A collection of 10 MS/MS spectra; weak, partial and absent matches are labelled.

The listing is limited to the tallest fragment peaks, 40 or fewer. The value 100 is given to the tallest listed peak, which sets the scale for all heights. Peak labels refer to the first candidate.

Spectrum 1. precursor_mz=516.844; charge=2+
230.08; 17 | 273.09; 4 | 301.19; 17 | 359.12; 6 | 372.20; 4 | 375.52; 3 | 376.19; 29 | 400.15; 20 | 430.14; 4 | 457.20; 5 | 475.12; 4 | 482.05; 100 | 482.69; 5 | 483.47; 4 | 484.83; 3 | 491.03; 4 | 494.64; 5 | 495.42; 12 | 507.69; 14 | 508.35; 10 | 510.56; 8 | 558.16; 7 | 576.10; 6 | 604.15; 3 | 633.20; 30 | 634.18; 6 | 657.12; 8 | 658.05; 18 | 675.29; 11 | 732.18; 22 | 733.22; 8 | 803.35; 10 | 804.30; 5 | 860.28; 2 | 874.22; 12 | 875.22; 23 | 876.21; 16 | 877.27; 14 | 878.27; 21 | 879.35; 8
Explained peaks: -
Candidates: unknown

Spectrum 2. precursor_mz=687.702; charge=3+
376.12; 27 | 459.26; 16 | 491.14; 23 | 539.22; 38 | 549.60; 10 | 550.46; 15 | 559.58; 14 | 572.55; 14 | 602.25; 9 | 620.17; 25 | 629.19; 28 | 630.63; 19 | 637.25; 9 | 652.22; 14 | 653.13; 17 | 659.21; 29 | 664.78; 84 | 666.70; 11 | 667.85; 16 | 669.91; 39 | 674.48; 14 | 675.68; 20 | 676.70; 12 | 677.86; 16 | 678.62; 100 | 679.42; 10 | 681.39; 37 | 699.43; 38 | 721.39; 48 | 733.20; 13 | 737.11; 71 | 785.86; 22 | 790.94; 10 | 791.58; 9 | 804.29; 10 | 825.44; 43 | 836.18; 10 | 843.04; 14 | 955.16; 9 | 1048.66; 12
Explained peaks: {"664.78": "b10++", "737.11": "b12-H3PO4++ or y12-H3PO4++", "721.39": "b11++", "629.19": "b9++", "376.12": "y1+", "620.17": "y3+", "491.14": "y2+", "785.86": "b12++", "459.26": "y6++", "572.55": "b8++", "733.20": "y4+", "804.29": "y5+", "602.25": "y3-H2O+"}
Candidates:
1. (tmt)-LFTES(ph)TGVLALEDK(tmt) (45%)
2. (tmt)-LFT(ph)ESTGVLALEDK(tmt) (30%)
3. (tmt)-LFTEST(ph)GVLALEDK(tmt) (25%)
The fragments leave the site open.

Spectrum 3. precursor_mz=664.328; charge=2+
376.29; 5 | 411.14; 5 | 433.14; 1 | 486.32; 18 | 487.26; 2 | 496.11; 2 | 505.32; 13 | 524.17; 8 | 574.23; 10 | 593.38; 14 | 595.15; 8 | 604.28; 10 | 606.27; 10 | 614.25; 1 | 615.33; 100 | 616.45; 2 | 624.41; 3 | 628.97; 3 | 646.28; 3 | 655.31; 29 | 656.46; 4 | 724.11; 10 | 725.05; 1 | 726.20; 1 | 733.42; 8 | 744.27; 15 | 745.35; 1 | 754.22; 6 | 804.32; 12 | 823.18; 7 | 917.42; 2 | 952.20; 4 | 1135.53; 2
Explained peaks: -
Candidates: unassigned

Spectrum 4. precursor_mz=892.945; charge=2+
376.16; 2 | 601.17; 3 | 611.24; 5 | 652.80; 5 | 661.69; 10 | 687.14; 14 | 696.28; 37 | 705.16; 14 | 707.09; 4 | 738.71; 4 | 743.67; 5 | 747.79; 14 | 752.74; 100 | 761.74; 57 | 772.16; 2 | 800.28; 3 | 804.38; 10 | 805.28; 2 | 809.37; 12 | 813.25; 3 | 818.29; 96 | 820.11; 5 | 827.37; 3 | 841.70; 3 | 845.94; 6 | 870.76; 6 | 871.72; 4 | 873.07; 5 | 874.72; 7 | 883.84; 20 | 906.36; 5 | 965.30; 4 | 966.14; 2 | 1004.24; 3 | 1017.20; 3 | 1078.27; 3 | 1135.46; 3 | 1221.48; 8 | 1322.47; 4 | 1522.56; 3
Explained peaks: -
Candidates: no confident match

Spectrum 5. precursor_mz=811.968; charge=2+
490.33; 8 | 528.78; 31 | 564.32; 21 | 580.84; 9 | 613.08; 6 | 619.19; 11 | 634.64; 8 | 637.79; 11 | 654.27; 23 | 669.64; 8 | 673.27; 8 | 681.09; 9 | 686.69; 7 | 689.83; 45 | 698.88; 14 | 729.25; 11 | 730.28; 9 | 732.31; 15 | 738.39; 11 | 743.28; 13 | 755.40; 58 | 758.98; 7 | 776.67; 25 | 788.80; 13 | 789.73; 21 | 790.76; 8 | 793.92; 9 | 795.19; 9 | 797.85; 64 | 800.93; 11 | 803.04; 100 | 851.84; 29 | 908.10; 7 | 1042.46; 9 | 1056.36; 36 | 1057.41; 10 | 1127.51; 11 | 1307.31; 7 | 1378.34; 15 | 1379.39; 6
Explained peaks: -
Candidates: unknown

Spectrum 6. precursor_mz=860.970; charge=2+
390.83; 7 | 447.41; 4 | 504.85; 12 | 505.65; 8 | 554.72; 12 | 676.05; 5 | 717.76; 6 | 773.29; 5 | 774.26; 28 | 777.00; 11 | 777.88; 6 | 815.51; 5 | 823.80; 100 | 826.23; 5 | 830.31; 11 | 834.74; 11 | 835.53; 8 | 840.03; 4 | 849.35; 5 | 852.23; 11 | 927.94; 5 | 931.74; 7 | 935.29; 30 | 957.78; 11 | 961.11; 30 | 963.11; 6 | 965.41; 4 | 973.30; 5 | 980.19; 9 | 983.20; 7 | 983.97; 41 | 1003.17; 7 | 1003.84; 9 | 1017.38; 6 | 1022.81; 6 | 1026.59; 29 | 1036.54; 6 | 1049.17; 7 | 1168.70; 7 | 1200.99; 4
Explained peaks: -
Candidates: unidentified

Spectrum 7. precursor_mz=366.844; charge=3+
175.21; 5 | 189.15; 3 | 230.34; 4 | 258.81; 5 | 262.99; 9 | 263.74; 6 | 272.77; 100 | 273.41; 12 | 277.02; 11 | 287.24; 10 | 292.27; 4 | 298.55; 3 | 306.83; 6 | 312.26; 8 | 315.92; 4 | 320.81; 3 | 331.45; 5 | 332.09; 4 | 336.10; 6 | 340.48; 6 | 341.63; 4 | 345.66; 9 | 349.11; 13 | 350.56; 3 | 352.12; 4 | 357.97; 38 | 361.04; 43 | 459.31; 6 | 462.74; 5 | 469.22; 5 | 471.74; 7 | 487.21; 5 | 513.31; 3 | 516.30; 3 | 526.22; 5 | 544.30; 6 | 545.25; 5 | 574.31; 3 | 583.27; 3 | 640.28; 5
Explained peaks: -
Candidates: not identified

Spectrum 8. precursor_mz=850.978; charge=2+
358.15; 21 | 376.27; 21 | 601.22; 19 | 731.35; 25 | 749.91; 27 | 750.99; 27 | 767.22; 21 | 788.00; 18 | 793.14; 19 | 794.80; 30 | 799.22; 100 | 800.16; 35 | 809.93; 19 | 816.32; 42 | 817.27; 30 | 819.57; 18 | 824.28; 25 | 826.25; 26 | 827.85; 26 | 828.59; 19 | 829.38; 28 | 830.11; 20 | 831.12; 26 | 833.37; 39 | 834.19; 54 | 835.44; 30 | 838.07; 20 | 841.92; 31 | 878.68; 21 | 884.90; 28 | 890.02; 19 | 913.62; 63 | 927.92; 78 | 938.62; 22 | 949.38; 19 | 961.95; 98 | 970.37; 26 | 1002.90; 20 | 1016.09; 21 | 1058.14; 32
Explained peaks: -
Candidates: no confident match

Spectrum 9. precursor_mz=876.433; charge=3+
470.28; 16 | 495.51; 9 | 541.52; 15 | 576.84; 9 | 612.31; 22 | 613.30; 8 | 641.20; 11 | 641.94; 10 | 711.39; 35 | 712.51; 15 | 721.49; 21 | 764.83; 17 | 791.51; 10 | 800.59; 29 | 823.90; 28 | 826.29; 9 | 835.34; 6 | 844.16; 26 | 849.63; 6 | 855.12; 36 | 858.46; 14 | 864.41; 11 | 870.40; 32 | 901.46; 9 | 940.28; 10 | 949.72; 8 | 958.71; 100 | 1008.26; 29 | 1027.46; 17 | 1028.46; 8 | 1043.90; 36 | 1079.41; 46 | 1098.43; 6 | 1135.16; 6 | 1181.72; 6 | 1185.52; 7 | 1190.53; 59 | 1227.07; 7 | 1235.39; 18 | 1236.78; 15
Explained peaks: -
Candidates: unidentified

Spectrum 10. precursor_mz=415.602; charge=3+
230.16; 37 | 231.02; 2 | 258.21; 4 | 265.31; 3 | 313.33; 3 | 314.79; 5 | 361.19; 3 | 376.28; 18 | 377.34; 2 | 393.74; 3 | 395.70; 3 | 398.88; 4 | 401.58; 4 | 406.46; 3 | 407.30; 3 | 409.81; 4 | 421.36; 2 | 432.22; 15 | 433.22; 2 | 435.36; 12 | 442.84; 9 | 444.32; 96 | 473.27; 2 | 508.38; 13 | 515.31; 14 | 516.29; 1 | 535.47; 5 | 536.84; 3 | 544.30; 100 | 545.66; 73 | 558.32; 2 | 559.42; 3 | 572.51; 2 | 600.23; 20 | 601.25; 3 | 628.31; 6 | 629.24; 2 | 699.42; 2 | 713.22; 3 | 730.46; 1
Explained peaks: {"600.23": "b4+", "376.28": "y1+", "432.22": "b2+", "515.31": "y2-NH3+", "435.36": "b6++", "442.84": "y6++", "361.19": "b1+", "407.30": "y5++", "601.25": "b4+ M+1", "433.22": "b2+ M+1", "377.34": "y1+ M+1", "516.29": "y2-NH3+ M+1"}
Candidates:
1. (tmt)-MAPALRK(tmt) (85%)
Bonds covered: 4 of 6
Source protein: NADH dehydrogenase [ubiquinone] iron-sulfur protein 7, mitochondrial (Ndufs7, Q9DC70)
Residues the ladder does not order: P3-A4, L5-R6

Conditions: The biological source of the sample is Mus musculus. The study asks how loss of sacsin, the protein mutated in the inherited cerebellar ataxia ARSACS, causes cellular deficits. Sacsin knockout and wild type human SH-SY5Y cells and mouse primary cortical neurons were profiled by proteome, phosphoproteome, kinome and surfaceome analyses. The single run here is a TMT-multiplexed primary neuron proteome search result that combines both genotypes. Digestion protease: trypsin. The peptide ions were fragmented by CID. Fragments were measured at unit resolution, so match them within 0.5 m/z.